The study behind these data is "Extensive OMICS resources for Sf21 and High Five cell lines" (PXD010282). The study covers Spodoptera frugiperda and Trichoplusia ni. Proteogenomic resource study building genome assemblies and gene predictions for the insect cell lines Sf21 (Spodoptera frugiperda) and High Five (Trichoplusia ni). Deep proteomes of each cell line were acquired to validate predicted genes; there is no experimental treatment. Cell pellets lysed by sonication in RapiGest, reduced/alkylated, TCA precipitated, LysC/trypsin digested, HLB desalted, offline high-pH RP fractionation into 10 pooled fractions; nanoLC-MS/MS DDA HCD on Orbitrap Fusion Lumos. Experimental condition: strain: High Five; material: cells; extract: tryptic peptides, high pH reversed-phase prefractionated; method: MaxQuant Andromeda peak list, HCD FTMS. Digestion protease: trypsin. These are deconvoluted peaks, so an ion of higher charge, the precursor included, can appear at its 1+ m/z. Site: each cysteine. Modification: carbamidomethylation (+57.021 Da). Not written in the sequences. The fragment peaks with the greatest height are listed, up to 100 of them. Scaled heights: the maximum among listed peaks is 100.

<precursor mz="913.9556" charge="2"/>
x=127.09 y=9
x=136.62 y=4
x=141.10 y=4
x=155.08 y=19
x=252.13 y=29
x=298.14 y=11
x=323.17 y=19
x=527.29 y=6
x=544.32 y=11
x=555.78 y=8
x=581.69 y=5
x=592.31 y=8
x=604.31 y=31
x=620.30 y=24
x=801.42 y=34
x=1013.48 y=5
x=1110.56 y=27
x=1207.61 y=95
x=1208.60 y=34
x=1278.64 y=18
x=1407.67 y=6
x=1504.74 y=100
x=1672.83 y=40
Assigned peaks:
y4: 544.32
y7: 801.42
y10: 1110.56
y10^2: 555.78
y11: 1207.61
y11^2: 604.31
y12: 1278.64
y13: 1407.67
y14: 1504.74
y16: 1672.83
b2: 155.08
b3: 252.13
b4: 323.17
b7: 620.30
y4-NH3: 527.29
a2: 127.09
a7: 592.31
internal-APE: 298.14
Likeliest peptide: GPPAPEAPPPDAADQQLR
ID confidence: confident, 99%
Calculated monoisotopic mass: 1825.8959 Da
Error: +0.4 ppm
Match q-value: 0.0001
Protein: Homer protein homolog 2 isoform X1 (LOC113502760, A0A7E5WIS4)
Position in protein: 261-278
Neutral mass: 1825.897 Da
Stretches of unproven order: G1-P2, P9-D11, A12-D14, Q15-R18